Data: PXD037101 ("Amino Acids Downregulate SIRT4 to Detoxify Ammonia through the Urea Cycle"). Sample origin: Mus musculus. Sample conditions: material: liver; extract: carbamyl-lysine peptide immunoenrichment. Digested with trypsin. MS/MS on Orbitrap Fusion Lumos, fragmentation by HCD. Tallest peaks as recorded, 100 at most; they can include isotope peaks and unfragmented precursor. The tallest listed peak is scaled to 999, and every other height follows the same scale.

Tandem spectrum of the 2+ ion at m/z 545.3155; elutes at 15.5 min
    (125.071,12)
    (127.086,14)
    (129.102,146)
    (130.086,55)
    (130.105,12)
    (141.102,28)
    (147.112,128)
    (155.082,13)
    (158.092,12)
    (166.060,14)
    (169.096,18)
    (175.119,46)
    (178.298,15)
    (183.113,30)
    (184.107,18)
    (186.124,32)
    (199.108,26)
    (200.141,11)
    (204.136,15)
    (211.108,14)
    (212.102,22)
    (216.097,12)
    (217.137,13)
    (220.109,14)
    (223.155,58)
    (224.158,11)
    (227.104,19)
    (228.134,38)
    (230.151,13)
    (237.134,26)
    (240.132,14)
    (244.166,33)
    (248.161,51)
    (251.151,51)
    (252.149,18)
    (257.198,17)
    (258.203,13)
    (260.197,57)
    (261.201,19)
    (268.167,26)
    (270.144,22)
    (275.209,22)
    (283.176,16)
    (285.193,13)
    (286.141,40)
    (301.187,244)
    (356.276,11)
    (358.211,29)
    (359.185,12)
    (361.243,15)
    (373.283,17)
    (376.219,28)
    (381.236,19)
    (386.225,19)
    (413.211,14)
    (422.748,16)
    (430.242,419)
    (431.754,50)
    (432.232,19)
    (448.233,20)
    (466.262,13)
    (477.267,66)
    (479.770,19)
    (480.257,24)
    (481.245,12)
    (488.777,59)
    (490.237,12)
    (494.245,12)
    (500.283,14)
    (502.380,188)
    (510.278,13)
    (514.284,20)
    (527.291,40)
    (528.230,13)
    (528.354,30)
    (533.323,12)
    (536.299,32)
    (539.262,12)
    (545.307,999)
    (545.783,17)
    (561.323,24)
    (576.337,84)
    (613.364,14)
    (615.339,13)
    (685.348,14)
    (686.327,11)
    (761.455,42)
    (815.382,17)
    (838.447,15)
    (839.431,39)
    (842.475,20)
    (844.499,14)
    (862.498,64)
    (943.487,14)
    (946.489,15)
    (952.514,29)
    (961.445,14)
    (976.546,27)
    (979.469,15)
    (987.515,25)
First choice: LNTK[Carbamidomethyl]VTGATK (0.90)
Formula: C46H84N14O16
Calculated monoisotopic mass: 1088.6190 Da
Precursor error: -2.3 ppm
Intensity explained: 30%
Protein match: Dihydrolipoyl dehydrogenase, mitochondrial (Dld, O08749)
Species: Mus musculus
Order not shown by the fragments: none
Matched peaks: 301.187 a3, 129.102 y1-H2O, 147.112 y1, 576.337 y6, 477.267 y5, 862.498 y8, 488.777 y9++, 130.086 y1-NH3, 248.161 y2, 431.754 y8++, 761.455 y7, 228.134 b2, 358.211 y4-H2O, 376.219 y4, 976.546 y9, 480.257 y9-NH3++, 842.475 b8, 479.770 y9-H2O++, 381.236 y7++, 386.225 b7++, 422.748 y8-H2O++, 500.283 int(NTK[Carbamidomethyl]V), 613.364 b5, 211.108 b2-NH3, 844.499 y8-H2O, 230.151 y2-H2O, 130.105 y1-H2O isotope, 200.141 a2